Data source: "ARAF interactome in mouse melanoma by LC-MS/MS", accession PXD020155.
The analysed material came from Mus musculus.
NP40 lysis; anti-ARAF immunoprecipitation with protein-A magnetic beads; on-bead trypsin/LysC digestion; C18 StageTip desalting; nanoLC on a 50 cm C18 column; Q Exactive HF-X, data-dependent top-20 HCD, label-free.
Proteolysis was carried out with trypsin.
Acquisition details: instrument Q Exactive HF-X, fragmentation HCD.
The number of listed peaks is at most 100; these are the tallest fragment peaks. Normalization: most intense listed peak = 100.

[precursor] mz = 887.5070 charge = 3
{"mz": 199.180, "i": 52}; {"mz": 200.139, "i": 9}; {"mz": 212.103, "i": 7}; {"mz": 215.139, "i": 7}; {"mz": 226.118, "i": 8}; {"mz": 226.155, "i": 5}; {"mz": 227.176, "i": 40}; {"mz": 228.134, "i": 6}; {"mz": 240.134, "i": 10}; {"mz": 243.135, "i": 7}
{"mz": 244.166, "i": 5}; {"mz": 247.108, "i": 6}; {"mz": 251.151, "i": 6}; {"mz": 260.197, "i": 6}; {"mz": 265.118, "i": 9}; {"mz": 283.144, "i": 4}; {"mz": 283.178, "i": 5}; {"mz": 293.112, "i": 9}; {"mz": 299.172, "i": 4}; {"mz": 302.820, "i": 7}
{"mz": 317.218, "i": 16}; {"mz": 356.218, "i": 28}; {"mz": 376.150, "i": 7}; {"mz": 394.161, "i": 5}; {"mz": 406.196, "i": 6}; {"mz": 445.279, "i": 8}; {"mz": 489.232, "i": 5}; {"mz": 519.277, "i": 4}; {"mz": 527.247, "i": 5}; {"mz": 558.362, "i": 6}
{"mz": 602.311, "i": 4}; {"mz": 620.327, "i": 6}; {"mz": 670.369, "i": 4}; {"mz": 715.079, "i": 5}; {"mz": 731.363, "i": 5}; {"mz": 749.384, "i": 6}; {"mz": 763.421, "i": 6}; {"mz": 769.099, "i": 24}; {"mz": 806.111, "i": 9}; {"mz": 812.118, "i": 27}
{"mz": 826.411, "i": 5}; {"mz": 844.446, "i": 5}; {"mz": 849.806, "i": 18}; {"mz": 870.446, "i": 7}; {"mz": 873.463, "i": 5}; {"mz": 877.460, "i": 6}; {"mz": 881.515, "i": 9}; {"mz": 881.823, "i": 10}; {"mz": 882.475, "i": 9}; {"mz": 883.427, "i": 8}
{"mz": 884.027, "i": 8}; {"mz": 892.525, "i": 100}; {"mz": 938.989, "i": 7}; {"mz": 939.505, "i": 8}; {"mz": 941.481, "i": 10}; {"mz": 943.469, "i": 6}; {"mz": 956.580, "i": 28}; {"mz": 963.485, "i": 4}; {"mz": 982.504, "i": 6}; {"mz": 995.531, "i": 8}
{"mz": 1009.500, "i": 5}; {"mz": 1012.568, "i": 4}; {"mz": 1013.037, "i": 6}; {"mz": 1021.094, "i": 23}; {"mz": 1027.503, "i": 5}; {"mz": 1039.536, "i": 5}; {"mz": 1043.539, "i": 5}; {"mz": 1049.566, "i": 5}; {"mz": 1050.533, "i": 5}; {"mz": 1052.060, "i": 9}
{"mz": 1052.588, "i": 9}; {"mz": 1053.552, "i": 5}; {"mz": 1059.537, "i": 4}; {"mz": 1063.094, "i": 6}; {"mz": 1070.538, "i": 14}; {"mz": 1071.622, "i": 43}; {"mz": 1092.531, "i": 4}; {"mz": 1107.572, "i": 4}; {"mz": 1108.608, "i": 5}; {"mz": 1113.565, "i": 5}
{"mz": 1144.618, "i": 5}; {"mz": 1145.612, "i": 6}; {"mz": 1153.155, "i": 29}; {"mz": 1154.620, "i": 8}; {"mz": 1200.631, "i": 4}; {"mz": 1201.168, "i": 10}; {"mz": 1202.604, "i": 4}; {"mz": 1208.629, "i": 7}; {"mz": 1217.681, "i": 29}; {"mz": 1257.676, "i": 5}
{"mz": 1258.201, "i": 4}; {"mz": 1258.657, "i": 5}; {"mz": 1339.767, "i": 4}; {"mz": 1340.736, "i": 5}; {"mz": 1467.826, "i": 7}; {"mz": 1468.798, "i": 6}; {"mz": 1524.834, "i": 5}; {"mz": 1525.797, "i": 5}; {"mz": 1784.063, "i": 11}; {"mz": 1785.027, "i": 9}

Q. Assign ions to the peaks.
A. 199.180 = a2+ | 200.139 = int NL-CO | 215.139 = int LE-CO | 226.155 = int KP | 227.176 = b2+ | 228.134 = int NL | 243.135 = int LE | 247.108 = int YT-H2O | 260.197 = y2+ | 265.118 = int YT | 293.112 = int EY | 299.172 = int LQG | 317.218 = y3+ | 356.218 = b3+ | 376.150 = int EYT-H2O | 394.161 = int EYT | 406.196 = int LEY | 445.279 = y4+ | 519.277 = b4+ | 558.362 = y5+ | 602.311 = b5-H2O+ | 620.327 = b5+ | 731.363 = b6-H2O+ | 749.384 = b6+ | 769.099 = y19+++ | 812.118 = y20+++ | 849.806 = y21+++ | 877.460 = b7+ | 881.515 = prec-H2O+++ | 881.823 = prec-NH3+++ | 884.027 = y15-NH3++ | 892.525 = y15++ | 938.989 = b15++ | 956.580 = y16++ | 995.531 = b16++ | 1012.568 = y17-NH3++ | 1021.094 = y17++ | 1052.060 = b17++ | 1063.094 = y18-NH3++ | 1071.622 = y18++ | 1108.608 = b18++ | 1144.618 = y19-NH3++ | 1153.155 = y19++ | 1201.168 = b20++ | 1217.681 = y20++ | 1784.063 = y15+

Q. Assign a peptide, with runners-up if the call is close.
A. LLEYTEKPLYQNLRDILLQGLK 0.99